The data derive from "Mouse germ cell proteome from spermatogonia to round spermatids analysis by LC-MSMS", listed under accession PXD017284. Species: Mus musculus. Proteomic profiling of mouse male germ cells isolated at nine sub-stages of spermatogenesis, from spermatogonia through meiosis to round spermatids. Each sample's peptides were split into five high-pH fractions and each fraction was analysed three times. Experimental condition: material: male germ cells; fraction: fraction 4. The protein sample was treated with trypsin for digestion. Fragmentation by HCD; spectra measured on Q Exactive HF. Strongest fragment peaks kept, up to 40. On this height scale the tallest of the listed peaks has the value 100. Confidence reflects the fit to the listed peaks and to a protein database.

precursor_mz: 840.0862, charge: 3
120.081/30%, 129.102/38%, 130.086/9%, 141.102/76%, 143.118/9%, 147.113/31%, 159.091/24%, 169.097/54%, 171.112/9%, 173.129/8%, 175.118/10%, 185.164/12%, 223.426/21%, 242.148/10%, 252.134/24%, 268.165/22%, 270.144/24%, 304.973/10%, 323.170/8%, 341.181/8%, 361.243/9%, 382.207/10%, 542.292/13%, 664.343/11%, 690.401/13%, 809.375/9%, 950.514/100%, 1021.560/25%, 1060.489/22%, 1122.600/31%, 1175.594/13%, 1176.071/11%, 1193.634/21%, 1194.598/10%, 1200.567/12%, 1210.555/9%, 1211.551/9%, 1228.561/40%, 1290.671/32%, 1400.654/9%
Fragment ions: 147.113 -> y1, 361.243 -> y3, 690.401 -> y6, 950.514 -> y8, 1021.560 -> y9, 1122.600 -> y10, 1193.634 -> y11, 1175.594 -> y21^2+, 169.097 -> b2, 1228.561 -> b11, 129.102 -> y1-H2O, 130.086 -> y1-NH3, 1210.555 -> b11-H2O, 1211.551 -> b11-NH3, 141.102 -> a2, 252.134 -> int PAT-H2O, 270.144 -> int PAT, 341.181 -> int PATA, 159.091 -> immonium W
Best hit: APPYREPSWGSPATAPYSLETLK
Est. probability: 90%
Competing matches: none found
Modifications: none
Share of listed intensity explained: 66%
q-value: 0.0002
Source protein: Solute carrier family 4 (anion exchanger), member 1, adaptor protein (Slc4a1ap, E9PX68)
Order not fixed by the main ion series: A1-P2, P3-S11, P16-Y17, S18-E20, T21-L22